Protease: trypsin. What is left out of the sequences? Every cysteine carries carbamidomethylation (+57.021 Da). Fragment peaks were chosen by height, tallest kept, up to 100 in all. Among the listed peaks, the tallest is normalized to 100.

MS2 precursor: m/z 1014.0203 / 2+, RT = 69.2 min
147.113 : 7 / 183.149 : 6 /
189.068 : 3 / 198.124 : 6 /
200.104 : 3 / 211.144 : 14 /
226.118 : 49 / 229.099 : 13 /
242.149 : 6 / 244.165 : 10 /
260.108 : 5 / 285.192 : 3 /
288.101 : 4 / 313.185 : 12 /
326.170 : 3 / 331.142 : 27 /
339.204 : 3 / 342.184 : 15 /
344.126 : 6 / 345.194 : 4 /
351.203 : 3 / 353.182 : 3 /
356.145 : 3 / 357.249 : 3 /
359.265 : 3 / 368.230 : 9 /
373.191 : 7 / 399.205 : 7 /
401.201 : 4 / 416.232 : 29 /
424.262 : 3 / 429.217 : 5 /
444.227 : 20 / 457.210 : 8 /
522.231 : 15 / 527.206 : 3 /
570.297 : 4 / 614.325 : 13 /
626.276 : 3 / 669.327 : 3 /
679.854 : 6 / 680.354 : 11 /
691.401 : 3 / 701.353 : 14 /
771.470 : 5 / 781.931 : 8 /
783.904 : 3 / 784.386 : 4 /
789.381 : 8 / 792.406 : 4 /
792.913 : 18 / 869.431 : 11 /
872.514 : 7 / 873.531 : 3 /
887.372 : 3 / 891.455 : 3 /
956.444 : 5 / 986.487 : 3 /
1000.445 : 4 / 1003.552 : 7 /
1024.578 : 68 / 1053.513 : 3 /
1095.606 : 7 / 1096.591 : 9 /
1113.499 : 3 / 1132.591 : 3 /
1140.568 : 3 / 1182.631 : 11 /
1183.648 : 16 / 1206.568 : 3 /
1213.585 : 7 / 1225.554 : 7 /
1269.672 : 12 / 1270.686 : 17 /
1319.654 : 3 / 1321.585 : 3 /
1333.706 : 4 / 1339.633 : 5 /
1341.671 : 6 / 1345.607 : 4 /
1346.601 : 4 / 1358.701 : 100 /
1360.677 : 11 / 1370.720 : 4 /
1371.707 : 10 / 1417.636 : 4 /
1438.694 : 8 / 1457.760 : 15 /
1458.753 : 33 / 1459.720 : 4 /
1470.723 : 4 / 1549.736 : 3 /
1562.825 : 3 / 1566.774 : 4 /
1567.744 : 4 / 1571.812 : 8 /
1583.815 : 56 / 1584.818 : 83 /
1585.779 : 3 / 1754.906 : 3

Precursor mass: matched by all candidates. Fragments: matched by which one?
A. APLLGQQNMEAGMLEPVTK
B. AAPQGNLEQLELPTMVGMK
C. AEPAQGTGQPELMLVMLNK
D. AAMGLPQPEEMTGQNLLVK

AAMGLPQPEEMTGQNLLVK, labeled D. The b and y ion matches total 2 for A, 1 for B, 1 for C and 13 for D.

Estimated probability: 99%
Explained peaks: 147.113 is y1, 260.108 is internal-AMG, 331.142 is b4, 339.204 is internal-LPQ, 356.145 is internal-PEE, 359.265 is y3, 373.191 is internal-AMGL, 399.205 is internal-MGLP, 416.232 is a5, 444.227 is b5, 669.327 is b7, 679.854 is y12++, 771.470 is y7, 783.904 is y14-NH3++, 792.406 is y14++, 872.514 is y8, 1003.552 is y9, 1132.591 is y10, 1341.671 is y12-NH3, 1358.701 is y12, 1566.774 is y14-NH3, 1583.815 is y14, 1584.818 is y14 M+1